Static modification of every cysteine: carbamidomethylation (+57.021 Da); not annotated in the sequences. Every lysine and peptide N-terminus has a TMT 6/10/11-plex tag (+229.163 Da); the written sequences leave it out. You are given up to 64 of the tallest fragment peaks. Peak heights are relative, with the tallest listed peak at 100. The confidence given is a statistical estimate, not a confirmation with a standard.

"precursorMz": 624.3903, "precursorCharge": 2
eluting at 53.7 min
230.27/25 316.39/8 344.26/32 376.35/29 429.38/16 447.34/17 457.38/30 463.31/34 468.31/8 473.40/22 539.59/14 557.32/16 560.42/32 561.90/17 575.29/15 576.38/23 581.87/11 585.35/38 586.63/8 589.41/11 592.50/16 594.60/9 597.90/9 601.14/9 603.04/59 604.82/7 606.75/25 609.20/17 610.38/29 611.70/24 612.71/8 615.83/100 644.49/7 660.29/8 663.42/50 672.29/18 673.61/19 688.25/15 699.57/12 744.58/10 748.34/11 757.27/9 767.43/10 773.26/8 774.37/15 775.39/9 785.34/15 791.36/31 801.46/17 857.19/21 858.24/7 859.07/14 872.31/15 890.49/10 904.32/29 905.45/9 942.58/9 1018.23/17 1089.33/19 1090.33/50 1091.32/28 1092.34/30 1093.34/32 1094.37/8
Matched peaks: 663.42 [y4], 585.35 [b3], 463.31 [y2], 344.26 [b1], 791.36 [y5], 457.38 [b2], 376.35 [y1], 576.38 [y3], 672.29 [b4], 429.38 [a2], 557.32 [a3], 785.34 [b5], 872.31 [b6], 767.43 [b5-18], 316.39 [a1], 644.49 [a4]
Top candidate: NLQSLSK (high)
PTMs: only the fixed ones | Chemical formula: C49[13C]8H100N12[15N]2O16 | Theoretical neutral mass: 1246.7651 Da | Precursor error: +0.8 ppm | Intensity explained: 29% | Bond coverage: 6 of 6 | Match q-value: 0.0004 | Measured neutral mass: 1246.766 Da | Order taken from the database: none

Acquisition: Taxonomy: Homo sapiens. Sample conditions: run type: fraction series; material: hiPSC-derived pancreatic endocrine cells and adult pancreatic islets (mixed in TMT pool); extract: basic pH reversed-phase peptide fraction. The protease here was trypsin. Recorded with CID fragmentation (instrument: Orbitrap Fusion). The fragment scans are low resolution (about ±0.5 m/z).